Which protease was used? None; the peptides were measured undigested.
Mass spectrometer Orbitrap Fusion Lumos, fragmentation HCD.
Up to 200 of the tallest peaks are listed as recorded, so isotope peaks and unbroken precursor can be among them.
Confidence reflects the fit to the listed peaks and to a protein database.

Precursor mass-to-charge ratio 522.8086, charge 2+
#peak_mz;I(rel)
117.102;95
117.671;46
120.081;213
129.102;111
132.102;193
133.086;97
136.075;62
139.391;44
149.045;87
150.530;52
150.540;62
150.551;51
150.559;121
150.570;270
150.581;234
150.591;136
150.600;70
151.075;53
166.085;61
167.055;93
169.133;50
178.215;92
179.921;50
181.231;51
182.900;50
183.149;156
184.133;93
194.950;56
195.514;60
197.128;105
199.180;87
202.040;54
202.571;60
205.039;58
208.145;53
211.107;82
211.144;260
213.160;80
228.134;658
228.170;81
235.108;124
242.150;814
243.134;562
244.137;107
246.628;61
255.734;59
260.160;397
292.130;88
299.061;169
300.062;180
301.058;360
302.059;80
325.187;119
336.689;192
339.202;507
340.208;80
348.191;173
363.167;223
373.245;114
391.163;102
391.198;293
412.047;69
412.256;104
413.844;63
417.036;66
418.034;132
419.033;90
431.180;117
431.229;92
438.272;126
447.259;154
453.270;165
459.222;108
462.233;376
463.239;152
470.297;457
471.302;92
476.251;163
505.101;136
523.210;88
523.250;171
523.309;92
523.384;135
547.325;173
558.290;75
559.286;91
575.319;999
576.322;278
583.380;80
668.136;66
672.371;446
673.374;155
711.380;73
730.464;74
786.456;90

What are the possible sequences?
VQYALPLQL
Assignment confidence: 0.99

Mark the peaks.
y1 132.10 | y2 260.16 | y3 373.25 | y4 470.30 | y5 583.38 | b2 228.13 | b3 391.20 | b4 462.23 | b5 575.32 | b6 672.37 | y2-H2O 242.15 | y2-NH3 243.13 | y4-NH3 453.27 | b2-NH3 211.11 | b5-NH3 558.29 | a5 547.33 | internal-PLQ 339.20 | internal-YAL 348.19 | internal-QYA 363.17 | internal-QYAL 476.25 | imm. Y 136.08 | y2-NH3 13C 244.14 | internal-PLQ 13C 340.21 | b4 13C 463.24 | y4 13C 471.30 | b5 13C 576.32 | b6 13C 673.37

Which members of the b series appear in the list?
b2, b3, b4, b5 and b6.